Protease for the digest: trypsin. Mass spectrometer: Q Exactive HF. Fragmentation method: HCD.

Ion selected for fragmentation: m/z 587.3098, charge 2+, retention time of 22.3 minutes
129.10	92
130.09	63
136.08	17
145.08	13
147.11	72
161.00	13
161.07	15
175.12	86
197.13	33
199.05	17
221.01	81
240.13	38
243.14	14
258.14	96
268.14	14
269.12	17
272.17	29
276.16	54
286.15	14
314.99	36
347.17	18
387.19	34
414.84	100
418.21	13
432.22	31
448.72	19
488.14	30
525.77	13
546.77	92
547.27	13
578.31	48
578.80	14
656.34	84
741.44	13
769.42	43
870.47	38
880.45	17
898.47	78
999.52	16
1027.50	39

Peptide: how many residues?
A total of 9 residues.

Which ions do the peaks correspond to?
147.11: y1 +K, 276.16: y2 +E, 656.34: b5, 769.42: b6 +L, 898.47: b7 +E, 1027.50: b8 +E, 129.10: y1-H2O, 130.09: y1-NH3, 258.14: y2-H2O, 387.19: y3-H2O, 268.14: b2-NH3, 880.45: b7-H2O, 870.47: a7, 999.52: a8, 578.31: precursor-H2O++, 578.80: precursor-NH3++, 243.14: internal-EI, 286.15: internal-RE

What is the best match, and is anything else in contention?
- QREIELEEK (0.99)

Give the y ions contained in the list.
y1 and y2.

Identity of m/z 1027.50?
m/z 1027.50 corresponds to b8, i.e. the first 8 residues (QREIELEE), charge 1+.

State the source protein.
Eukaryotic translation initiation factor 3 subunit A (TIF3A1, Q9LD55), residues 842 to 850 (shared; other genes: 3).